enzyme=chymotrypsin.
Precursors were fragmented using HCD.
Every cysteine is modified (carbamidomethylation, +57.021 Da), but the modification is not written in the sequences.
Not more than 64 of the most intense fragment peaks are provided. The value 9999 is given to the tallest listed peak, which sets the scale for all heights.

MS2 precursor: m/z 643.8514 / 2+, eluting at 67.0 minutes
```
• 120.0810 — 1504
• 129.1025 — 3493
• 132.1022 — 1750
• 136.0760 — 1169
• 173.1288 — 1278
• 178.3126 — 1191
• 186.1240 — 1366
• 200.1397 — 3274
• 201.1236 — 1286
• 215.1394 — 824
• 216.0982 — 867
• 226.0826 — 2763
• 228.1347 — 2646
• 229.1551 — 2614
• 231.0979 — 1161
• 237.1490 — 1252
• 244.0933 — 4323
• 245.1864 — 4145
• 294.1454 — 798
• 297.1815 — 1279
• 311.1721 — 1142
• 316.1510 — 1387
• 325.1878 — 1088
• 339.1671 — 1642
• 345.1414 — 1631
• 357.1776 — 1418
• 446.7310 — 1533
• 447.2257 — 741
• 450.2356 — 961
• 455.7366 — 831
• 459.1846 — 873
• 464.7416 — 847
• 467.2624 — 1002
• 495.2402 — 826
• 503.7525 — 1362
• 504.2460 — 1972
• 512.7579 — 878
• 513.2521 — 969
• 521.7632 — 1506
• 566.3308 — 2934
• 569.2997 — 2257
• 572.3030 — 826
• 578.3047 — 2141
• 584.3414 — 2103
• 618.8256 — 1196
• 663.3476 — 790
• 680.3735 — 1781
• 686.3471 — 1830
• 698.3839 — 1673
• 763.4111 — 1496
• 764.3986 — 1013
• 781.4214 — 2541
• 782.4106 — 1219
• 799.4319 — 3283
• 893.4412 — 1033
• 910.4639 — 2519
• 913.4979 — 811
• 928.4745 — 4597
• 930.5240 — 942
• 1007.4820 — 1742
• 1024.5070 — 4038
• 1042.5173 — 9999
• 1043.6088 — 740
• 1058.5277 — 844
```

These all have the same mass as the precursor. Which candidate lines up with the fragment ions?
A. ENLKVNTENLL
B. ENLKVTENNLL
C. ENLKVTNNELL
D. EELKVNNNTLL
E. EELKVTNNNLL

Option A. Series b and y, matched ions: 14 for A, 12 for B, 11 for C, 5 for D and 7 for E.

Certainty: secure, 99%
Peak annotations:
  1042.5173 b9
  928.4745 b8
  244.0933 b2
  245.1864 y2
  1024.5070 b9-H2O
  799.4319 b7
  200.1397 internal-NL-CO
  566.3308 b5-H2O
  226.0826 b2-H2O
  228.1347 internal-NL
  781.4214 b7-H2O
  910.4639 b8-H2O
  569.2997 b10-H2O^2
  578.3047 b10^2
  584.3414 b5
  680.3735 b6-H2O
  132.1022 y1
  698.3839 b6
  339.1671 b3-H2O
  345.1414 internal-NTE
  521.7632 b9^2
  357.1776 b3
  782.4106 b7-NH3
  231.0979 internal-TE
  467.2624 b4-H2O
  513.2521 b9-NH3^2
  930.5240 y8
  512.7579 b9-H2O^2
  459.1846 internal-NTEN
  216.0982 a2
  464.7416 b8^2
  455.7366 b8-H2O^2
  913.4979 y8-NH3
  1043.6088 y9